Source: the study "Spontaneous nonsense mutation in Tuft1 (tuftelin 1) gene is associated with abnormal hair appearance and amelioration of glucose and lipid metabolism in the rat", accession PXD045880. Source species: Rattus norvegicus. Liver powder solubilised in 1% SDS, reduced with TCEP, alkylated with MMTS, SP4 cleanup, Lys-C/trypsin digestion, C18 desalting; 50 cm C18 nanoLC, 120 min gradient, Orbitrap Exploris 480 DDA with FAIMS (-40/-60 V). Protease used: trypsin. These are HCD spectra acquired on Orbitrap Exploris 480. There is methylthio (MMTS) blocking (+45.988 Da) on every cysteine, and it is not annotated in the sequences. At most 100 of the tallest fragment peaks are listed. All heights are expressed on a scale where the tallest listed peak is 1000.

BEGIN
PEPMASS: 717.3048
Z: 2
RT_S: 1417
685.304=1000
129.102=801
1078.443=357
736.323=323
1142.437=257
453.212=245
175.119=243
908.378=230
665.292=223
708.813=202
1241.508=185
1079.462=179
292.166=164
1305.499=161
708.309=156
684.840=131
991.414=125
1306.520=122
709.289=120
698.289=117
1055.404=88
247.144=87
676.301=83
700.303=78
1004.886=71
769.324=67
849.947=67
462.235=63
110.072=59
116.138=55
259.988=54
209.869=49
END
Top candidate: KYSM[+15.9949]GDAPDYDR
ID confidence: near certain
Monoisotopic mass: 1432.5929 Da | Measured neutral mass: 1432.595 Da | Order not shown by the fragments: G5-D6, P8-D9, Y10-D11
What each peak is:
m/z 175.119: y1+
m/z 453.212: y3+
m/z 665.292: y5+
m/z 736.323: y6+
m/z 908.378: y8+
m/z 1055.404: y9+
m/z 1142.437: y10+
m/z 1305.499: y11+
m/z 292.166: b2+
m/z 698.289: b6+
m/z 769.324: b7+
m/z 991.414: y9-CH4SO+
m/z 1078.443: y10-CH4SO+
m/z 1241.508: y11-CH4SO+
m/z 462.235: b4-CH4SO+
m/z 685.304: prec-CH4SO++
m/z 708.309: prec-H2O++
m/z 708.813: prec-H2O++ isotope